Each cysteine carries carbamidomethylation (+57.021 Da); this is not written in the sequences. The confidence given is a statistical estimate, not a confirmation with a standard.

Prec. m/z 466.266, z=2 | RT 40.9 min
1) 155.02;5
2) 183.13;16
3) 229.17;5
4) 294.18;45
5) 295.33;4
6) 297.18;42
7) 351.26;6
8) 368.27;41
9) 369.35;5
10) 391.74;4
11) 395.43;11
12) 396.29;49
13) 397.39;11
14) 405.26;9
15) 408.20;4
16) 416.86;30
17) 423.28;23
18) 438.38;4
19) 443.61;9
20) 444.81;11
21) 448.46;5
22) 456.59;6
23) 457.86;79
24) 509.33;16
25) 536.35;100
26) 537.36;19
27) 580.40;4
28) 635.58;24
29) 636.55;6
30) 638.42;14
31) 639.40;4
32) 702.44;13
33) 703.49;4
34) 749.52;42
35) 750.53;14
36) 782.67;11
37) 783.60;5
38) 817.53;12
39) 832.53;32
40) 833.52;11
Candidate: unknown

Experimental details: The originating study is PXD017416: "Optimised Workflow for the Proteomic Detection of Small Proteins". The sample was taken from Bacillus subtilis subsp. subtilis str. 168. The sample: strain: 168 trp+; material: cells (intracellular proteins); extract: Lys-C digest; method: LTQ Orbitrap Elite, CID. Fragmentation was carried out by CID. The fragment scans are low resolution (about ±0.5 m/z).